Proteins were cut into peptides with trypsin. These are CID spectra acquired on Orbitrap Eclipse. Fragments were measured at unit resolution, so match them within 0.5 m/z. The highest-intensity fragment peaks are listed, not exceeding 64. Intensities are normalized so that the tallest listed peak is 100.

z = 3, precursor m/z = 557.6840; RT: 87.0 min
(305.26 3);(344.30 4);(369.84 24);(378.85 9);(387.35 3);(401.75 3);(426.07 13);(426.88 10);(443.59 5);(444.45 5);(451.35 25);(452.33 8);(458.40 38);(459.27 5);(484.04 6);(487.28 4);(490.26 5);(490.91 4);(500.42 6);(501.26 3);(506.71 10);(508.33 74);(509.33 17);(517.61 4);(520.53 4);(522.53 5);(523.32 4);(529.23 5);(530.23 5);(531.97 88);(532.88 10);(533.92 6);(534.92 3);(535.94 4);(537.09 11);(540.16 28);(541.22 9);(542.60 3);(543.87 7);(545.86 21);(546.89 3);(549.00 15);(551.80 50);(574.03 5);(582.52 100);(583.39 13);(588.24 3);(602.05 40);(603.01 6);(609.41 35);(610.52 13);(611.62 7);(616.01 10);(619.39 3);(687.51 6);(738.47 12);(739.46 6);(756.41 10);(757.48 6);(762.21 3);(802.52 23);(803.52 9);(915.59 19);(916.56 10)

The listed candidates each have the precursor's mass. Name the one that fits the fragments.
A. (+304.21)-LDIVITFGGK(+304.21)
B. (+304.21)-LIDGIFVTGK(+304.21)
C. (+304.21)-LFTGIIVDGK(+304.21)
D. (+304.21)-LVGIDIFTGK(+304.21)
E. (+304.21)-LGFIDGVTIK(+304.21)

D fits best. Matched b and y ions per candidate: 3 for A, 4 for B, 2 for C, 12 for D and 1 for E.

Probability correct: 0.99
Explained peaks: 451.35 (y1), 508.33 (y2), 609.41 (y3), 305.26 (y3++), 756.41 (y4), 378.85 (y4++), 687.51 (b4), 802.52 (b5), 401.75 (b5++), 915.59 (b6), 458.40 (b6++), 531.97 (b7++), 582.52 (b8++), 738.47 (y4-H2O), 602.05 (b9-H2O++), 551.80 (prec-H2O+++), 452.33 (y1 M+1), 509.33 (y2 M+1), 610.52 (y3 M+1), 757.48 (y4 M+1), 803.52 (b5 M+1), 916.56 (b6 M+1)